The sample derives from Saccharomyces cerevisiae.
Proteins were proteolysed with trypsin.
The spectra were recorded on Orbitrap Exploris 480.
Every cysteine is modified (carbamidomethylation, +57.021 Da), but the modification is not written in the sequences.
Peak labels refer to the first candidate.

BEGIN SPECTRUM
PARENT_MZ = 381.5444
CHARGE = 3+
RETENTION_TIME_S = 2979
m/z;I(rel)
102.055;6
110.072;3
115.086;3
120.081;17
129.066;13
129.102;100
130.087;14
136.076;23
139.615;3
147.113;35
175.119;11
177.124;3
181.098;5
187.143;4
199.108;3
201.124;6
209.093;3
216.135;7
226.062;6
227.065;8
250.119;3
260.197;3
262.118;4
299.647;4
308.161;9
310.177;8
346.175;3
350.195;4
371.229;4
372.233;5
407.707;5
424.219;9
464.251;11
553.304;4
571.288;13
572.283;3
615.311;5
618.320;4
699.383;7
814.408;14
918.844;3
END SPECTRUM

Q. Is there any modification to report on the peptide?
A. The answer is no.

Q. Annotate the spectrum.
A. {"147.113": "y1", "310.177": "y2", "424.219": "y3", "571.288": "y4", "699.383": "y5", "350.195": "y5²⁺", "814.408": "y6", "407.707": "y6²⁺", "464.251": "y7²⁺", "216.135": "b2", "129.102": "y1-H2O", "130.087": "y1-NH3", "199.108": "b2-NH3", "262.118": "internal FN", "120.081": "immonium F", "136.076": "immonium Y"}

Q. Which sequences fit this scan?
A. SKLDKFNYK
Assignment confidence: 99%

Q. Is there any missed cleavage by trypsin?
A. Missed sites: 2, after K2 and K5.